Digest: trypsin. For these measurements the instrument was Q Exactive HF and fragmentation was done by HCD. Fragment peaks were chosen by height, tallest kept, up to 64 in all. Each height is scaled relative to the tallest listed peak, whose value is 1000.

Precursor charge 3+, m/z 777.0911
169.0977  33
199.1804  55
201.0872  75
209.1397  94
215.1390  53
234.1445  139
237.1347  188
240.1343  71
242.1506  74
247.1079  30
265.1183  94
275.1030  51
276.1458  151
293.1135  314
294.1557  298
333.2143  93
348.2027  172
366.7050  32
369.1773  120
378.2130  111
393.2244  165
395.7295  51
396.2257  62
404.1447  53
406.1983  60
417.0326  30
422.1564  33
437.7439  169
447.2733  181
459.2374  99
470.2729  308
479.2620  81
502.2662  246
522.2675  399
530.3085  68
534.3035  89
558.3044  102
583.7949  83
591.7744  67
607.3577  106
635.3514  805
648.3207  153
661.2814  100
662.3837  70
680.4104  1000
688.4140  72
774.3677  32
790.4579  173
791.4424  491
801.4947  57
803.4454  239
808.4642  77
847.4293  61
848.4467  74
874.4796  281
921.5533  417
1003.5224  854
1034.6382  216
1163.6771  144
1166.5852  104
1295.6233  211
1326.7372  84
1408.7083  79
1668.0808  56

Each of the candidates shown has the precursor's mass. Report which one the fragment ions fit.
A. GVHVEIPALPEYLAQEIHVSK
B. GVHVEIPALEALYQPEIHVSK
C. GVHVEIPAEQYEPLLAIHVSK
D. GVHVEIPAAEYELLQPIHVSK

D
Matching b and y ions: 9 for A, 9 for B, 9 for C and 24 for D.

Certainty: 99%
Ion assignments:
680.4104 y6
1003.5224 b10
635.3514 b6
791.4424 y7-NH3
921.5533 y8
522.2675 b5
293.1135 internal-EY
470.2729 y4
294.1557 b3
874.4796 b9
502.2662 b10(2+)
803.4454 b8
1034.6382 y9
1295.6233 b12
237.1347 internal-VH
447.2733 internal-PIHV
790.4579 y7-H2O
348.2027 internal-PIH
437.7439 b9(2+)
393.2244 b4
648.3207 b12(2+)
276.1458 b3-H2O
1163.6771 y10
234.1445 y2
369.1773 internal-PAAE
607.3577 a6
1166.5852 b11
661.2814 internal-PAAEYE
265.1183 internal-EY-CO
209.1397 internal-VH-CO
333.2143 y3
534.3035 internal-PIHVS
1326.7372 y11
583.7949 b11(2+)
479.2620 internal-HVEI
1408.7083 b13
808.4642 y7
201.0872 internal-AE
242.1506 internal-LQ
240.1343 internal-PAA
396.2257 y7-NH3(2+)
406.1983 internal-YEL
404.1447 internal-EYE-H2O
275.1030 internal-EY-H2O
395.7295 y7-H2O(2+)
422.1564 internal-EYE
169.0977 internal-PA
366.7050 b7(2+)